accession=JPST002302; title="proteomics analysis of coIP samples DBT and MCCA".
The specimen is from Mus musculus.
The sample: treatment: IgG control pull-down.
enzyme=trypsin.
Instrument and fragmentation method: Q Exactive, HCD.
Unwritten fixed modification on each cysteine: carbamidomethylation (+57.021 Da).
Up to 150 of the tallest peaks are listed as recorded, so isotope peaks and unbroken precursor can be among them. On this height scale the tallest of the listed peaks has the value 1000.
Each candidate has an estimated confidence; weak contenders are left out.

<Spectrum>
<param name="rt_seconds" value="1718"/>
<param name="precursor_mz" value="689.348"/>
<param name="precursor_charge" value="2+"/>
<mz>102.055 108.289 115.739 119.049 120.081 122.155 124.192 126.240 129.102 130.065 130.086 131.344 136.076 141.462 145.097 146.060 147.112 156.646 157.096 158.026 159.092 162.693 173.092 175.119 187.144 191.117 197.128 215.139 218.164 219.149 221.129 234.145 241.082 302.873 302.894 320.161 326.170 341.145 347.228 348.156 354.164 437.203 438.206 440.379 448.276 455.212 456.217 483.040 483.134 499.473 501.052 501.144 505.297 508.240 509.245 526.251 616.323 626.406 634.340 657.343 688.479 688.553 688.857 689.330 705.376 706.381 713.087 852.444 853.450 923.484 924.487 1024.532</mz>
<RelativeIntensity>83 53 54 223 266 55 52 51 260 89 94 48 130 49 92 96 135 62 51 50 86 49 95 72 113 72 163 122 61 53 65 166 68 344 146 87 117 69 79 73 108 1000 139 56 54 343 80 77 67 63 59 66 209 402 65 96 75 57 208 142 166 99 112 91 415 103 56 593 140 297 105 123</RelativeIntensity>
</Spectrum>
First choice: (-17.03)-QEITAFAEGTISK
Conf.: 0.99
Other contenders: -
Mods: cyclisation to pyroglutamate on the N-terminus; Molecular formula: C61H96N14O22; From protein: Titin (Ttn, A2ASS6); Taxon: Mus musculus; Measured neutral mass: 1376.681 Da
Fragment annotation: [(102.055, "immonium E"), (120.081, "immonium F"), (129.102, "y1-H2O"), (130.086, "y1-NH3"), (145.097, "internal TA-CO"), (147.112, "y1"), (173.092, "internal TA"), (187.144, "internal IT-CO"), (197.128, "internal IT-H2O"), (215.139, "internal IT"), (234.145, "y2"), (241.082, "b2"), (320.161, "internal TAF"), (326.170, "a3"), (347.228, "y3"), (348.156, "internal FAE"), (354.164, "b3"), (437.203, "b4-H2O"), (438.206, "b4-H2O isotope"), (448.276, "y4"), (455.212, "b4"), (456.217, "b4 isotope"), (505.297, "y5"), (508.240, "b5-H2O"), (509.245, "b5-H2O isotope"), (526.251, "b5"), (616.323, "y6-H2O"), (634.340, "y6"), (705.376, "y7"), (706.381, "y7 isotope"), (852.444, "y8"), (853.450, "y8 isotope"), (923.484, "y9"), (924.487, "y9 isotope"), (1024.532, "y10")]